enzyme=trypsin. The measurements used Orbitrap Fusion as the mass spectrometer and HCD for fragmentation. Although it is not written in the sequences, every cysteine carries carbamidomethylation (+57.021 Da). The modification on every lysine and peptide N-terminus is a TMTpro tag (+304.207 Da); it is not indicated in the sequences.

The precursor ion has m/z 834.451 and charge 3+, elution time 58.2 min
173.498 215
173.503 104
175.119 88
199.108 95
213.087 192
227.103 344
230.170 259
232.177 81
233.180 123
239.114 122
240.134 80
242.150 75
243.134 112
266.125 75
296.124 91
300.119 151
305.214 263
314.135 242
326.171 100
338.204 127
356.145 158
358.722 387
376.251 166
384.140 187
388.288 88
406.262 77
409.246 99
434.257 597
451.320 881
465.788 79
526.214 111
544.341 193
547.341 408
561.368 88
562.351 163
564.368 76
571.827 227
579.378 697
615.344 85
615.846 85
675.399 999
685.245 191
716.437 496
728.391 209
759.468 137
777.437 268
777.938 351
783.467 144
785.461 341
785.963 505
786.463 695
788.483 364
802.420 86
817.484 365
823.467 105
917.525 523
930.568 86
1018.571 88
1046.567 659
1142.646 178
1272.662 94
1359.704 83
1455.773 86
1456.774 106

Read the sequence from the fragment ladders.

The precursor's neutral mass is 2500.331 Da, given m/z 834.451 and charge 3+.

From the C-terminus, the y series, with water plus one proton (19.018) as its origin:
y1 451.320: +432.302 = K(+304.21)
y2 579.378: +128.058 = Q
y3 716.437: +137.059 = H
y4 817.484: +101.047 = T
y5 930.568: +113.084 = L/I
y7 1142.646: +212.078 = maybe D + P; order not shown
y 1455.773: +313.127 = a stretch of undetermined residues
Beyond the last y ion, up to the whole peptide (MH+): 1045.57 = a stretch of undetermined residues

Beginning at a proton (1.007), read the b ions from the N-terminus:
b1 434.257: +433.250 = E with the terminal +304.21
b2 547.341: +113.084 = L/I
b3 675.399: +128.058 = Q
b4 788.483: +113.084 = L/I
b5 917.525: +129.042 = E
b6 1046.567: +129.042 = E
b8 1272.662: +226.095 = maybe E + P; order not shown
b9 1359.704: +87.042 = S

So far the sequence reads ELQLEE(226.095 Da)S(212.078 Da)LTHQK, with masses in place of the unread parts. Each L may be isoleucine.

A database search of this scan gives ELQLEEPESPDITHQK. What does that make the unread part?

PE accounts for the 226.095 gap (calc. 226.095).
PD accounts for the 212.078 gap (calc. 212.080).
Peptide mass: 2500.331 Da (calculated).

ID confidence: very high
Fragment assignments: 451.320 -> y1+; 579.378 -> y2+; 716.437 -> y3+; 358.722 -> y3++; 817.484 -> y4+; 409.246 -> y4++; 930.568 -> y5+; 465.788 -> y5++; 1142.646 -> y7+; 571.827 -> y7++; 615.344 -> y8++; 1455.773 -> y10+; 728.391 -> y10++; 434.257 -> b1+; 547.341 -> b2+; 675.399 -> b3+; 788.483 -> b4+; 917.525 -> b5+; 1046.567 -> b6+; 1272.662 -> b8+; 1359.704 -> b9+; 561.368 -> y2-H2O+; 562.351 -> y2-NH3+; 406.262 -> a1+; 1018.571 -> a6+; 199.108 -> int. EP-CO; 213.087 -> int. PD; 227.103 -> int. EP; 239.114 -> int. TH; 242.150 -> int. LQ; 243.134 -> int. LE; 266.125 -> int. HQ; 296.124 -> int. PES-H2O; 300.119 -> int. SPD; 314.135 -> int. PES; 326.171 -> int. PDI; 356.145 -> int. EEP; 526.214 -> int. PESPD; 305.214 -> whole tag; 615.846 -> y8++ M+1; 1456.774 -> y10+ M+1